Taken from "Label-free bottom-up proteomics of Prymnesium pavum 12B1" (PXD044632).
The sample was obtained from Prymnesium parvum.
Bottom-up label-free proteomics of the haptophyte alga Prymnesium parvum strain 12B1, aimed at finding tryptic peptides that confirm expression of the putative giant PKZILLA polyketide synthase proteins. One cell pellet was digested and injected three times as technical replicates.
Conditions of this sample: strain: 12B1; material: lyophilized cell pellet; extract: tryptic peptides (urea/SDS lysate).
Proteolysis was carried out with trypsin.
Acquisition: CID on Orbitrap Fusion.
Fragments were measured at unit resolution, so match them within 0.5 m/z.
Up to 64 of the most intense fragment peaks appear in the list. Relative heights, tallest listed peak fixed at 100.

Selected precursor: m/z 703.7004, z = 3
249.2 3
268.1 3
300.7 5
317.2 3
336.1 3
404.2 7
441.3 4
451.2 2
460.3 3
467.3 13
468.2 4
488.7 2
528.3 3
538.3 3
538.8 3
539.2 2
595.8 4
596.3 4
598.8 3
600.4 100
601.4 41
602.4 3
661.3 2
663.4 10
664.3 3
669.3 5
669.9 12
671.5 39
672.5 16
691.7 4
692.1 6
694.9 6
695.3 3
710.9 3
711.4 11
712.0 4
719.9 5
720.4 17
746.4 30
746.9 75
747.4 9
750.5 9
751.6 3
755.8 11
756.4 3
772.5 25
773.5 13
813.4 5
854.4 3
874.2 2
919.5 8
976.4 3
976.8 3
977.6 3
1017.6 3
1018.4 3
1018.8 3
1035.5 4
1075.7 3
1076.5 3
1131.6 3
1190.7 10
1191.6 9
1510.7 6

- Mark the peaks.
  {"268.1": "b3", "300.7": "y6++", "317.2": "y3", "404.2": "y4", "460.3": "y9++", "467.3": "b6", "468.2": "b6 13C", "488.7": "b11++", "538.3": "b12++", "595.8": "b13++", "600.4": "y6", "601.4": "y6 13C", "663.4": "b8", "664.3": "b8 13C", "671.5": "y7", "672.5": "y7 13C", "710.9": "b15-H2O++", "719.9": "b15++", "746.4": "b16-H2O++", "750.5": "b9", "751.6": "b9 13C", "755.8": "b16++", "772.5": "y8", "919.5": "y9", "976.4": "b11", "1017.6": "y10-NH3", "1075.7": "b12", "1190.7": "b13", "1191.6": "b13 13C"}

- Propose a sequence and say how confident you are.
  APVGAAPVSPEVDFTAPVSAAR - 0.99

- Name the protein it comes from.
  Uncharacterized protein (AB1Y20_006773, A0AB34IZA0), residues 176 to 197.